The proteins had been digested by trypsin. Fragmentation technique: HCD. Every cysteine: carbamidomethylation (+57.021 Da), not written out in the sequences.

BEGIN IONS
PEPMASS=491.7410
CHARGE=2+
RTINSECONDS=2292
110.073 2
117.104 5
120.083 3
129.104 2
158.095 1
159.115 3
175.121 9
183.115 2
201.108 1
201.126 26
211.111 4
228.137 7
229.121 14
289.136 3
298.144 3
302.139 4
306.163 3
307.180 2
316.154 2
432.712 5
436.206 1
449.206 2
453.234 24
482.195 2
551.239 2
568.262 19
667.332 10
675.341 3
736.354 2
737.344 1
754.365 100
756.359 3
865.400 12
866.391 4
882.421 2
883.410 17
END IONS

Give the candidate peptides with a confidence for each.
#1 VQ(deam)SVDFMR (prob. 0.99)

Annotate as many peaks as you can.
y6 (754.37) | a2 (201.13) | y3 (453.23) | y4 (568.26) | y7 (883.41) | b2 (229.12) | y7-H2O (865.40) | y5 (667.33) | y1 (175.12) | b2-H2O (211.11) | internal SVD (302.14) | b3-H2O (298.14) | immonium F (120.08) | y2-NH3 (289.14) | y2 (306.16) | y4-NH3 (551.24) | internal SVDF (449.21) | y6-H2O (736.35) | b3 (316.15) | y1-NH3 (158.10) | y3-NH3 (436.21) | y6-NH3 (737.34)